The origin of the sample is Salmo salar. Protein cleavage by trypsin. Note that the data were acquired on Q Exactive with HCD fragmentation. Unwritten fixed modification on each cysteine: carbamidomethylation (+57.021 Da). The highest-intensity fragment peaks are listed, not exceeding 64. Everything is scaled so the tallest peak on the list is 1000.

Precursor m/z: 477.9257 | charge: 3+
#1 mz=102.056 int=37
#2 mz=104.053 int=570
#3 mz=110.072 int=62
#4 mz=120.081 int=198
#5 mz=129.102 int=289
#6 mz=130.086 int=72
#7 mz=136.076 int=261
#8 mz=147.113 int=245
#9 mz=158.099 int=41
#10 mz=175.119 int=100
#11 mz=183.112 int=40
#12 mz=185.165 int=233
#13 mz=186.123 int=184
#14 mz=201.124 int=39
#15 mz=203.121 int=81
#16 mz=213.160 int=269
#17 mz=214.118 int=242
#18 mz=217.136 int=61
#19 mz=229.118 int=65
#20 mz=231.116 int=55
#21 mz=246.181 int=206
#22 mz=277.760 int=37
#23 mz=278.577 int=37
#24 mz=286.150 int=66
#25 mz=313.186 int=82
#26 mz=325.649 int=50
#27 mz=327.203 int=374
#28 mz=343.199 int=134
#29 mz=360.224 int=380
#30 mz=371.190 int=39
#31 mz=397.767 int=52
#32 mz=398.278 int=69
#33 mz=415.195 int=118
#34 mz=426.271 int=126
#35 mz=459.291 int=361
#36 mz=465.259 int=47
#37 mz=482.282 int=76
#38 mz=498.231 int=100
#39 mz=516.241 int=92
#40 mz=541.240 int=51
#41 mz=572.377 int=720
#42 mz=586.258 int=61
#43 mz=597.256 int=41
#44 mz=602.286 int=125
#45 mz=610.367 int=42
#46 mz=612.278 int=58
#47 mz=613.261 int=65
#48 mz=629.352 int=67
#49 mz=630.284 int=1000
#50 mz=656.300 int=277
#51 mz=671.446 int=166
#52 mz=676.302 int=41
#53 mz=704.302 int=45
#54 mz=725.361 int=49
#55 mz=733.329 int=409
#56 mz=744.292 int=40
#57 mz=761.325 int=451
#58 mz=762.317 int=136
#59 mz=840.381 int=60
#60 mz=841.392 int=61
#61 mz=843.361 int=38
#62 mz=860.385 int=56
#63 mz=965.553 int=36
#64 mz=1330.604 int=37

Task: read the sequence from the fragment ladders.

Since the precursor at m/z 477.9257 has charge 3+, its neutral mass is 1430.755 Da.

y ladder, read from the C-terminal end, beginning with water plus a proton (19.018):
y1 147.113: +128.095 = K
y2 246.181: +99.068 = V
y3 360.224: +114.043 = N
y4 459.291: +99.067 = V
y5 572.377: +113.086 = L/I
y6 671.446: +99.069 = V
Delta (MH+ - last y): 760.32 = a gap, left open

The b-ion series, read from the N-terminus, with a start of 1.007 (one proton):
b2 286.150: +285.143 = a gap (could be E + R, or V + W, in either order)
b3 415.195: +129.045 = E
b4 516.241: +101.046 = T
b5 630.284: +114.043 = N
b6 761.325: +131.041 = M
b7 860.385: +99.060 = V

Combined: {285.143}ETNMVLVNVK. These steps give only the mass of each gap. Any L could be I.

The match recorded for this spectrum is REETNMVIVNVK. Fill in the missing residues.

RE accounts for the 285.143 gap (calc. 285.144).
Total: 1430.755 Da calculated, 1430.755 Da from the precursor.

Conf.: near certain
What each peak is: 630.284 = b5+, 572.377 = y5+, 104.053 = imm. M, 761.325 = b6+, 733.329 = a6+, 360.224 = y3+, 327.203 = internal-IVN, 459.291 = y4+, 129.102 = y1-H2O+, 213.160 = internal-VI, 147.113 = y1+, 214.118 = internal-VN, 185.165 = internal-VI-CO, 246.181 = y2+, 186.123 = internal-VN-CO, 671.446 = y6+, 343.199 = y3-NH3+, 426.271 = internal-VIVN, 602.286 = a5+, 415.195 = b3+, 498.231 = b4-H2O+, 516.241 = b4+, 313.186 = internal-VNV, 203.121 = internal-MV-CO, 130.086 = y1-NH3+, 286.150 = b2+, 613.261 = b5-NH3+, 612.278 = b5-H2O+, 860.385 = b7+, 231.116 = internal-MV, 744.292 = b6-NH3+, 843.361 = b7-NH3+, 102.056 = imm. E